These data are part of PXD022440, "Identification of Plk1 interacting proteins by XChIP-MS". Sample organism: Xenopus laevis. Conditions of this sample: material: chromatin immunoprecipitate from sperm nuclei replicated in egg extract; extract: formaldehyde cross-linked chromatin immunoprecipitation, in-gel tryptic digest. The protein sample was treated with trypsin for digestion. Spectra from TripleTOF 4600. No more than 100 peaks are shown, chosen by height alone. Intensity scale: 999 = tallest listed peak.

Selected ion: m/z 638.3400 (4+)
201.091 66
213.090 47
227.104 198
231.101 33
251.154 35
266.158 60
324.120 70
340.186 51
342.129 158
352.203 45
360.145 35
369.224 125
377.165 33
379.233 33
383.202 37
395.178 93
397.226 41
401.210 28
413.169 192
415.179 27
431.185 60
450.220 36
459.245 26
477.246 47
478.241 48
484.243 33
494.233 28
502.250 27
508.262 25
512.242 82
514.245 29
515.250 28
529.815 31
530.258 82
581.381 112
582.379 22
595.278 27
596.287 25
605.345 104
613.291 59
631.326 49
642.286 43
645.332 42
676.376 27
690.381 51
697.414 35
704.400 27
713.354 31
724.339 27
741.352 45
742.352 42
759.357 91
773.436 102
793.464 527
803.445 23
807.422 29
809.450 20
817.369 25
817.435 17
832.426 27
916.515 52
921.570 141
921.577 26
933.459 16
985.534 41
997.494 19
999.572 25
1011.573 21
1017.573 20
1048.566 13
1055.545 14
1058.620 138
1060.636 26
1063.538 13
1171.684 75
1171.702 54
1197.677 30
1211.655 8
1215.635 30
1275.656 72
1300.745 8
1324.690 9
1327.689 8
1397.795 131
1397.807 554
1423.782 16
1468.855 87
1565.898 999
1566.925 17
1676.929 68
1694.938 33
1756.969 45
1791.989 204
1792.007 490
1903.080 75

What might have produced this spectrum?
ETEAVTQPEPAPEIHKPDIVPPR (confidence 0.99)

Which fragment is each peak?
369.224  y(3) +PPR
581.381  y(5) +IV
793.464  y(7) +PD
921.570  y(8) +K
1058.620  y(9) +H
529.815  y(9)^2+
1171.702  y(10) +I
1300.745  y(11) +E
1397.795  y(12) +P
1468.855  y(13) +A
1565.898  y(14) +P
1694.938  y(15) +E
1791.989  y(16) +P
231.101  b(2) +ET
360.145  b(3) +E
431.185  b(4) +A
530.258  b(5) +V
759.357  b(7) +TQ
352.203  y(3)-NH3
1676.929  y(15)-H2O
213.090  b(2)-H2O
342.129  b(3)-H2O
413.169  b(4)-H2O
512.242  b(5)-H2O
613.291  b(6)-H2O
741.352  b(7)-H2O
201.091  int. EA
227.104  int. PE
251.154  int. IH
401.210  int. TEAV
605.345  int. PEIHK
582.379  y(5) isotope
742.352  b(7)-H2O isotope

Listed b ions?
b2, b3, b4, b5 and b7.

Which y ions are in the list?
y3, y5, y7, y8, y9, y10, y11, y12, y13, y14, y15 and y16.

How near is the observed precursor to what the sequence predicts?
With a calculated m/z of 638.3354, the error comes to +7.2 ppm.